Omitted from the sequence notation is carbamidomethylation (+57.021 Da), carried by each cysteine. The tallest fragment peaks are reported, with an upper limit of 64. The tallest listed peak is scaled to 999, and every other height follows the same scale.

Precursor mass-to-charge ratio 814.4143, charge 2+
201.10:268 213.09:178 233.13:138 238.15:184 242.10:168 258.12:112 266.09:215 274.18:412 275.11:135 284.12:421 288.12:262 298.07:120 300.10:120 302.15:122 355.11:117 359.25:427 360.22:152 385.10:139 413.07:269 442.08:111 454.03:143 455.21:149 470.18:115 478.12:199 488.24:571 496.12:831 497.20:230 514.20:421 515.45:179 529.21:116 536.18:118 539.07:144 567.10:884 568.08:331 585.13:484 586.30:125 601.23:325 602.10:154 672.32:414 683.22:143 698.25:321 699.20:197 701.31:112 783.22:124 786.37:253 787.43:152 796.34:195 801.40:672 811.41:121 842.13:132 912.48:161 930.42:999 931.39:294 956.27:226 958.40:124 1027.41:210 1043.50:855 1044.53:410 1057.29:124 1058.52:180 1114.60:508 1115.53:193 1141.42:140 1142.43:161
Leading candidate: (pyro)-QTAETALEEALEALR
Chance of being right: 99%
PTMs: cyclisation to pyroglutamate on the N-terminus | Elemental formula: C69H114N18O27 | Error: +2.4 ppm | Bond coverage: 12 of 14 | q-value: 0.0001 | Taxon: Bacillus subtilis | Observed mass: 1626.814 Da | Order taken from the database: Q1-T2, L14-R15
Interpreted peaks: y2 = 288.12 | y3 = 359.25 | y4 = 488.24 | y5 = 601.23 | y6 = 672.32 | y7 = 801.40 | y8 = 930.42 | y9 = 1043.50 | y10 = 1114.60 | b2 = 213.09 | b3 = 284.12 | b4 = 413.07 | b5 = 514.20 | b6 = 585.13 | b7 = 698.25 | b9 = 956.27 | b10 = 1027.41 | y4-H2O = 470.18 | b3-H2O = 266.09 | b5-H2O = 496.12 | b6-H2O = 567.10 | a4 = 385.10 | y3 iso1 = 360.22 | b6-H2O iso1 = 568.08 | b6 iso1 = 586.30 | y5 iso1 = 602.10 | y8 iso1 = 931.39 | y9 iso1 = 1044.53 | y10 iso1 = 1115.53

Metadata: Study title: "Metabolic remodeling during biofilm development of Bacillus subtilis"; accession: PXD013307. The material is from Bacillus subtilis subsp. subtilis NCIB 3610 = ATCC 6051 = DSM 10. Sample conditions: strain: NCIB 3610; material: pellicle biofilm cells; time: 28 h. The proteins underwent trypsin digestion. Spectra were acquired by HCD fragmentation. Fragments were measured at unit resolution, so match them within 0.5 m/z.